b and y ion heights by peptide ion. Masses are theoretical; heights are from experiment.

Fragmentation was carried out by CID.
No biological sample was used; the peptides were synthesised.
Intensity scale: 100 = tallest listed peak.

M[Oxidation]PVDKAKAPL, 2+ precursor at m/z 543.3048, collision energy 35
pic 229.155 / 100 "y2"
pic 857.455 / 57 "b8"
pic 477.758 / 31 "b9^2"
pic 786.418 / 31 "b7"
pic 300.192 / 26 "y3"
pic 742.446 / 24 "y7"
pic 421.261 / 19 "y8^2"
pic 499.324 / 17 "y5"
pic 627.419 / 17 "y6"
pic 469.787 / 15 "y9^2"
pic 344.164 / 13 "b3"
pic 459.191 / 11 "b4"
pic 841.514 / 11 "y8"
pic 658.323 / 9 "b6"
pic 245.095 / 7 "b2"
pic 428.287 / 7 "y4"
pic 429.231 / 7 "b8^2"
pic 587.286 / 4 "b5"
pic 938.567 / 4 "y9"

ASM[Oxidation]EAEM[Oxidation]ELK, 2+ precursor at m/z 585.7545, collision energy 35
pic 506.720 / 100 "y8^2"
pic 865.397 / 46 "y7"
pic 665.317 / 39 "y5"
pic 736.355 / 39 "y6"
pic 1024.396 / 38 "b9"
pic 550.236 / 30 "y9^2"
pic 536.275 / 24 "y4"
pic 506.192 / 14 "b5"
pic 435.154 / 13 "b4"
pic 260.197 / 10 "y2"
pic 389.239 / 8 "y3"
pic 911.312 / 8 "b8"
pic 635.234 / 7 "b6"
pic 782.270 / 6 "b7"
pic 1012.433 / 6 "y8"
pic 306.112 / 4 "b3"
pic 433.202 / 3 "y7^2"

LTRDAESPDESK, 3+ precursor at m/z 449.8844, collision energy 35
pic 575.267 / 100 "y5"
pic 288.137 / 91 "y5^2"
pic 331.653 / 53 "y6^2"
pic 662.299 / 45 "y6"
pic 387.193 / 43 "b7^2"
pic 343.677 / 41 "b6^2"
pic 617.781 / 33 "y11^2"
pic 431.693 / 32 "y8^2"
pic 773.379 / 31 "b7"
pic 686.347 / 30 "b6"
pic 234.145 / 26 "y2"
pic 557.304 / 23 "b5"
pic 567.257 / 18 "y10^2"
pic 435.719 / 16 "b8^2"
pic 478.214 / 12 "y4"
pic 279.156 / 8 "b5^2"
pic 363.187 / 8 "y3"
pic 601.270 / 7 "b11^2"
pic 486.267 / 5 "b4"
pic 215.139 / 4 "b2"
pic 147.113 / 3 "y1"
pic 243.637 / 3 "b4^2"
pic 396.175 / 3 "y7^2"
pic 493.233 / 3 "b9^2"
pic 371.240 / 2 "b3"
pic 489.207 / 2 "y9^2"
pic 791.342 / 2 "y7"

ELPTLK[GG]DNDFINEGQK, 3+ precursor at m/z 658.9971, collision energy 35
pic 866.929 / 100 "y14^2"
pic 711.336 / 29 "y11^2"
pic 575.278 / 19 "y5"
pic 688.362 / 17 "y6"
pic 590.267 / 9 "y10^2"
pic 835.431 / 8 "y7"
pic 767.878 / 7 "y12^2"
pic 243.134 / 5 "b2"
pic 418.219 / 5 "y7^2"
pic 818.402 / 5 "y13^2"
pic 644.314 / 4 "b10^2"
pic 344.685 / 3 "y6^2"
pic 554.318 / 3 "b5"
pic 570.780 / 3 "b9^2"
pic 332.193 / 2 "y3"
pic 461.235 / 2 "y4"
pic 532.754 / 2 "y9^2"
pic 700.856 / 2 "b11^2"
pic 950.458 / 2 "y8"
pic 441.234 / 1 "b4"
pic 475.733 / 1 "y8^2"
pic 513.267 / 1 "b8^2"
pic 757.878 / 1 "b12^2"
pic 796.456 / 1 "b6"
pic 822.399 / 1 "b13^2"
pic 850.910 / 1 "b14^2"
pic 914.939 / 1 "b15^2"

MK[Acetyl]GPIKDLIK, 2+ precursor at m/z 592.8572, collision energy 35
pic 883.561 / 100 "y8"
pic 1038.602 / 47 "b9"
pic 812.433 / 31 "b7"
pic 527.337 / 30 "y9^2"
pic 302.153 / 21 "b2"
pic 925.518 / 20 "b8"
pic 373.281 / 18 "y3"
pic 826.540 / 18 "y7"
pic 359.175 / 12 "b3"
pic 569.312 / 9 "b5"
pic 463.262 / 8 "b8^2"
pic 442.284 / 7 "y8^2"
pic 488.308 / 7 "y4"
pic 616.403 / 7 "y5"
pic 260.197 / 4 "y2"
pic 697.407 / 4 "b6"
pic 285.159 / 3 "b5^2"
pic 1053.667 / 3 "y9"
pic 406.720 / 2 "b7^2"
pic 519.804 / 2 "b9^2"
pic 729.487 / 2 "y6"
pic 365.247 / 1 "y6^2"
pic 456.228 / 1 "b4"

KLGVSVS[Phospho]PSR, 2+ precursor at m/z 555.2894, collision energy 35
pic 359.204 / 100 "y3"
pic 868.392 / 52 "y8"
pic 712.303 / 38 "y6"
pic 981.477 / 38 "y9"
pic 526.202 / 29 "y4"
pic 398.276 / 23 "b4"
pic 242.186 / 21 "b2"
pic 175.119 / 17 "y1"
pic 491.242 / 16 "y9^2"
pic 584.377 / 16 "b6"
pic 485.308 / 14 "b5"
pic 935.460 / 14 "b9"
pic 468.234 / 12 "b9^2"
pic 751.375 / 11 "b7"
pic 424.717 / 10 "b8^2"
pic 262.151 / 9 "y2"
pic 848.428 / 9 "b8"
pic 356.655 / 6 "y6^2"
pic 625.271 / 5 "y5"
pic 292.692 / 4 "b6^2"
pic 299.208 / 4 "b3"
pic 313.139 / 4 "y5^2"
pic 811.371 / 4 "y7"
pic 243.158 / 3 "b5^2"
pic 406.189 / 3 "y7^2"
pic 376.191 / 2 "b7^2"